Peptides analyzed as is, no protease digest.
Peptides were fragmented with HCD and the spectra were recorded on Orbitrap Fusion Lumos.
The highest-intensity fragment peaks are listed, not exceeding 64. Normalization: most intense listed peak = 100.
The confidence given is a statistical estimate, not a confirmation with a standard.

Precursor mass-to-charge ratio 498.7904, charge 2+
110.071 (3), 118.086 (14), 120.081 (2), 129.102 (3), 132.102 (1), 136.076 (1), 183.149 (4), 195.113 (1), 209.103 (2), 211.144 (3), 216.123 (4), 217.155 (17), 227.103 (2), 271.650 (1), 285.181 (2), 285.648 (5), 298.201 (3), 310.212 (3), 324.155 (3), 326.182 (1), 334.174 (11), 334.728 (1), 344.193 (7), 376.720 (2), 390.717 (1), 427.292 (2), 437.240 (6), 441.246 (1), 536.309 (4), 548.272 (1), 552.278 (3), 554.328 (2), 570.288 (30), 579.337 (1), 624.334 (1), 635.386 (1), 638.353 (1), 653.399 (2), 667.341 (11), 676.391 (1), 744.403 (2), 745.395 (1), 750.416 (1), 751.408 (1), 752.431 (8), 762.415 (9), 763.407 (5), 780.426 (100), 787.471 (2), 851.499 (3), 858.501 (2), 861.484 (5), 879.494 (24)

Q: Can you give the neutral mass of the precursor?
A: 995.566 Da, the result of (m/z minus 1.00728) times 2.

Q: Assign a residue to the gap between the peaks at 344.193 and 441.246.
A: Measured gap 97.053 versus residue mass 97.053: a match to proline (P).

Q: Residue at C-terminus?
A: Residue: valine (V).

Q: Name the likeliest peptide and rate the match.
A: KSQPEPLVV 99%

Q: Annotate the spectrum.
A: 118.086 [y1], 183.149 [int. PL-CO], 211.144 [int. PL], 217.155 [y2], 227.103 [int. PE], 285.648 [b5++], 310.212 [int. PLV], 324.155 [int. PEP], 326.182 [b3-H2O], 334.174 [b6++], 344.193 [b3], 390.717 [b7++], 427.292 [y4], 437.240 [int. PEPL], 441.246 [b4], 536.309 [int. PEPLV], 552.278 [b5-H2O], 570.288 [b5], 667.341 [b6], 752.431 [a7], 762.415 [b7-H2O], 780.426 [b7], 851.499 [a8], 861.484 [b8-H2O], 879.494 [b8]